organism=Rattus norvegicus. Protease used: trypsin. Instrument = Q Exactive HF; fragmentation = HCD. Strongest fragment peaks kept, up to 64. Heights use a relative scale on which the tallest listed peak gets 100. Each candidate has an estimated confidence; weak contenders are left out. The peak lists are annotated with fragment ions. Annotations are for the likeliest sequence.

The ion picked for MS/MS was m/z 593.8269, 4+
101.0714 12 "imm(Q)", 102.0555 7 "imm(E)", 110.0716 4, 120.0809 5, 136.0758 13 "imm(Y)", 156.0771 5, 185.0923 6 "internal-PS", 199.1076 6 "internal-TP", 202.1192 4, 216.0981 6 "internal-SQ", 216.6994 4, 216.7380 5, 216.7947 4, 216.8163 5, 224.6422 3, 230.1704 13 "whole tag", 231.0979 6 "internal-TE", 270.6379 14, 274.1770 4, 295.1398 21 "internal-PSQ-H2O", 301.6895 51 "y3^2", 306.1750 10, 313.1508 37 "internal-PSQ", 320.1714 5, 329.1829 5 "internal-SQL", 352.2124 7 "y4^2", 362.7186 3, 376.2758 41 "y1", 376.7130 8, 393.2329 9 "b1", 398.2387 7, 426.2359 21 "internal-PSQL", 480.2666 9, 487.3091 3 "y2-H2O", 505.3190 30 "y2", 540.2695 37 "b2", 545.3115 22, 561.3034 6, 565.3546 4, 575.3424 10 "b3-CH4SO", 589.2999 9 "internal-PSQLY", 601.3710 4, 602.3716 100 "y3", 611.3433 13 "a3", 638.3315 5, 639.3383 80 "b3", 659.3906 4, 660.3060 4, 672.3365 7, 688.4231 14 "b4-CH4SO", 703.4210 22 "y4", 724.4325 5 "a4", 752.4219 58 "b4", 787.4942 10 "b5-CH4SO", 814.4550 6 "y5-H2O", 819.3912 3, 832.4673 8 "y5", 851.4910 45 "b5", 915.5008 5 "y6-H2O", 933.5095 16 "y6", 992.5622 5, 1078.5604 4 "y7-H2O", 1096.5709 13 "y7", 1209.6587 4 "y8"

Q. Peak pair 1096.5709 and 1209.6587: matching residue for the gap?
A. The gap amounts to 113.0878; the matching residue is leucine or isoleucine (L/I) at residue mass 113.0841.

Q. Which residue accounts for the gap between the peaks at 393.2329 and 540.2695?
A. Delta = 147.0366; match: methionine (M) with oxidation (residue mass 147.0354).

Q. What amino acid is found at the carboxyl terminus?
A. K, lysine.

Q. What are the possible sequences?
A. [+229.1629]-YM[+15.9949]VLVPSQLYTETPEK[+229.1629]
P(correct): 99%

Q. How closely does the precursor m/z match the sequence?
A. +1.4 ppm, based on a calculated m/z of 593.8260.

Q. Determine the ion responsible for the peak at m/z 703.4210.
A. Ion y4 is the peak at m/z 703.4210: the last 4 residues (TPEK), charge 1+.

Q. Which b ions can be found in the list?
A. b1, b2, b3, b4 and b5.

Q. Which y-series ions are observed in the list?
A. y1, y2, y3, y4, y5, y6, y7 and y8.